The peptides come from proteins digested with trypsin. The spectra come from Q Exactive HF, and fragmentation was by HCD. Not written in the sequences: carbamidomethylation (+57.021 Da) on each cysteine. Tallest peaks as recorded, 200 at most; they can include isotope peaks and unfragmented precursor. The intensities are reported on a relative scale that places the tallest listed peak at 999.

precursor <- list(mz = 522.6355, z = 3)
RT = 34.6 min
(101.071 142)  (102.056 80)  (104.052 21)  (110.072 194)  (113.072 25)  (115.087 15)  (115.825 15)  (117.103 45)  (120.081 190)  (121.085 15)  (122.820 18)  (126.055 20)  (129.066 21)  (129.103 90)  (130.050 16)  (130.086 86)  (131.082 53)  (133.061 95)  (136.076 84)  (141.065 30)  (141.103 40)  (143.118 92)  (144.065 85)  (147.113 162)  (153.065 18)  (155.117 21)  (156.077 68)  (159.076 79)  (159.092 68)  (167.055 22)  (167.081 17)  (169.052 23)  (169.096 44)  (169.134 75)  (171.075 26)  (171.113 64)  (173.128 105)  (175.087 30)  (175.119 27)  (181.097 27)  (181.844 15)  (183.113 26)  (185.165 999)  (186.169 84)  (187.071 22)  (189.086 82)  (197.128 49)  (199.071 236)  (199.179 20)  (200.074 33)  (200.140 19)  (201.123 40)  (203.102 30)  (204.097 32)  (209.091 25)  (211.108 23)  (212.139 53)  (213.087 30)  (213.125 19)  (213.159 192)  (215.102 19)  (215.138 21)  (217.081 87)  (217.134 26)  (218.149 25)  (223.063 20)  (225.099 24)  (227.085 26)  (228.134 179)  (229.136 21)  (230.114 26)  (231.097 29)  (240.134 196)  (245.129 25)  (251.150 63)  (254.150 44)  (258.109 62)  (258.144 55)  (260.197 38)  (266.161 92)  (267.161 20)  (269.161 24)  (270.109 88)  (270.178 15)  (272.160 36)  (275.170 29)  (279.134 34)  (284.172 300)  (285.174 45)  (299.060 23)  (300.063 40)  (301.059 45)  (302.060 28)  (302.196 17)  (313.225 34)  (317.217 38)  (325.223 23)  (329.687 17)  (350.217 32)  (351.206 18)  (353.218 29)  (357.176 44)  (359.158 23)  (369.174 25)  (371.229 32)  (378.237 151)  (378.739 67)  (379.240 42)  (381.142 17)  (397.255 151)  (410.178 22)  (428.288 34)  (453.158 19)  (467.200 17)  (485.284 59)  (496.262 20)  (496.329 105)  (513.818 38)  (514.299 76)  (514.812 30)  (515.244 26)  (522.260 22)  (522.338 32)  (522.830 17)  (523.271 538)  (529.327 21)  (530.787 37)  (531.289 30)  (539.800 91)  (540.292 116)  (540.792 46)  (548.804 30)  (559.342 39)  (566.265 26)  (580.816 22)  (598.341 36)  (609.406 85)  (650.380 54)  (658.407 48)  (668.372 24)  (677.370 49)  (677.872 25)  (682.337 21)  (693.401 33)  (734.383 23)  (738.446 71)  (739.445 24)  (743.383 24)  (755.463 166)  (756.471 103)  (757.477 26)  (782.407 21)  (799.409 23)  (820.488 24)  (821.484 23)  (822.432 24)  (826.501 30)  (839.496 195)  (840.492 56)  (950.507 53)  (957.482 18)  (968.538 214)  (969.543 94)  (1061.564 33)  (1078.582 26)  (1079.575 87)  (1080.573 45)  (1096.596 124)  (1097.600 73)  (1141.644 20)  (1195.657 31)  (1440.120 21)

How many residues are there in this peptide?
Residues: 14.

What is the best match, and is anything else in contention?
- VIGTVQETEIVLHK 99%

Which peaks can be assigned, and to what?
101.071,Imm-Q
102.056,Imm-E
110.072,Imm-H
129.103,y1-H2O
130.086,y1-NH3
131.082,GT-CO internal
141.065,GT-H2O internal
143.118,IG-CO internal
147.113,y1
159.076,GT internal
171.113,IG internal
173.128,TV-CO internal
183.113,TV-H2O internal
185.165,a2
186.169,a2 iso1
200.140,VQ-CO internal
201.123,TV internal
203.102,ET-CO internal
213.087,ET-H2O internal
213.159,b2
228.134,VQ internal
229.136,VQ internal iso1
230.114,QE-CO internal
231.097,ET internal
240.134,GTV-H2O internal
251.150,LH internal
254.150,IGT-H2O internal
258.109,QE internal
258.144,GTV internal
266.161,y2-H2O
267.161,y2-H2O iso1
270.178,b3
272.160,IGT internal
284.172,y2
285.174,y2 iso1
350.217,VLH internal
353.218,b4-H2O
357.176,VQE internal
359.158,QET internal
371.229,b4
397.255,y3
496.329,y4
539.800,y9-H2O^2+
540.292,y9-NH3^2+
540.792,y9-NH3^2+ iso1
548.804,y9^2+
598.341,y10^2+
609.406,y5
668.372,y12-H2O^2+
677.370,y12^2+
677.872,y12^2+ iso1
738.446,y6
739.445,y6 iso1
839.496,y7
840.492,y7 iso1
957.482,b9
968.538,y8
969.543,y8 iso1
1078.582,y9-H2O
1079.575,y9-NH3
1080.573,y9-NH3 iso1
1096.596,y9
1097.600,y9 iso1
1195.657,y10

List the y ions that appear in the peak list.
y1, y2, y3, y4, y5, y6, y7, y8, y9, y10 and y12.

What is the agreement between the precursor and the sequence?
The calculated m/z equals 522.6348; accordingly, the error equals +1.4 ppm.